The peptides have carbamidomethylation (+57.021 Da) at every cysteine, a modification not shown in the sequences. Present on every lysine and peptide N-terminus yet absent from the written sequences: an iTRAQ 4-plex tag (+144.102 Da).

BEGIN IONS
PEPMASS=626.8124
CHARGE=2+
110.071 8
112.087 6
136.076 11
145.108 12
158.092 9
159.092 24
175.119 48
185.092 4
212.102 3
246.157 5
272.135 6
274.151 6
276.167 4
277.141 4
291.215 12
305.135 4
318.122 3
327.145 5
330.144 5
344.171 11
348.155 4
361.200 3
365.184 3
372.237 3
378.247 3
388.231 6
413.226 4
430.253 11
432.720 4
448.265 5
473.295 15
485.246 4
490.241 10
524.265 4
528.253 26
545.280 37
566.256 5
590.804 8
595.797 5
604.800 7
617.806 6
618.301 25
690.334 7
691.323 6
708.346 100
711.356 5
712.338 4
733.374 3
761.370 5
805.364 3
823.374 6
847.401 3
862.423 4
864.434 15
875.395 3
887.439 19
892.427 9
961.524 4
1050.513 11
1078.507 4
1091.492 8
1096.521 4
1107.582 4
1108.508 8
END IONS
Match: ERDPSYWR (confidence 0.99)
Chemical formula: C53[13C]3H81N16[15N]O16 | Monoisotopic mass: 1251.6118 Da | Precursor error: -1.3 ppm | Explained intensity: 73% | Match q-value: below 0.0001 | Precursor neutral mass: 1251.610 Da
Fragment ions: 175.12 (y(1)+), 361.20 (y(2)+), 524.27 (y(3)+), 708.35 (y(5)+), 823.37 (y(6)+), 490.24 (y(7)++), 274.15 (b(1)+), 430.25 (b(2)+), 545.28 (b(3)+), 365.18 (b(5)++), 892.43 (b(6)+), 1078.51 (b(7)+), 158.09 (y(1)-NH3+), 344.17 (y(2)-NH3+), 690.33 (y(5)-H2O+), 691.32 (y(5)-NH3+), 805.36 (y(6)-H2O+), 413.23 (b(2)-NH3+), 528.25 (b(3)-NH3+), 711.36 (b(5)-H2O+), 712.34 (b(5)-NH3+), 875.40 (b(6)-NH3+), 246.16 (a(1)+), 864.43 (a(6)+), 1050.51 (a(7)+), 617.81 (p-H2O++), 618.30 (p-NH3++), 185.09 (internal PS), 272.14 (internal RD), 330.14 (internal PSY-H2O), 348.16 (internal PSY), 112.09 (R-NH3 immonium), 136.08 (Y immonium), 159.09 (W immonium), 145.11 (tag ion)

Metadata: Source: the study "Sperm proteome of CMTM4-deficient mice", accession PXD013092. organism=Mus musculus. Sample details: material: sperm; itraq mix: Cmtm4 knockout and wild type. Enzyme used for proteolysis: trypsin. Data acquired on Q Exactive.